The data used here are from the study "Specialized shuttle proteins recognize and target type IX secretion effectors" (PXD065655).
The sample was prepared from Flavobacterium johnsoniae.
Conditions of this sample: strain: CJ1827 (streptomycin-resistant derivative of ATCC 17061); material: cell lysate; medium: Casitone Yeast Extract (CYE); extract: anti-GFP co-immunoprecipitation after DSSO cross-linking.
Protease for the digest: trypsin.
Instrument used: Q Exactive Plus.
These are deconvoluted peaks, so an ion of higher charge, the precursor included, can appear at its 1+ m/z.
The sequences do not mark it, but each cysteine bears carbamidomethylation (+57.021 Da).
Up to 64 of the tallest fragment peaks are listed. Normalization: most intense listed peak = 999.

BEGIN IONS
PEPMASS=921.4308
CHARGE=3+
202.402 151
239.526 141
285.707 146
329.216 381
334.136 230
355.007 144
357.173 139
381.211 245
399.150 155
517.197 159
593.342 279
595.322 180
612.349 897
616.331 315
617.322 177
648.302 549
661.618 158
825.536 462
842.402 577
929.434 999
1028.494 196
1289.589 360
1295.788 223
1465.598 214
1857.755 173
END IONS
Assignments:
- y3, 381.211
- y7, 842.402
- y8, 929.434
- y9, 1028.494
- y12, 1289.589
- b3, 334.136
- b6, 648.302
- b5-H2O, 517.197
- int PADD, 399.150
Peptide: DAFSNLPADDNSLISSSVSGSW(diox)VFSK
Match confidence: 35%
Other possibilities: another sequence or form (65%)
Observed mass: 2761.271 Da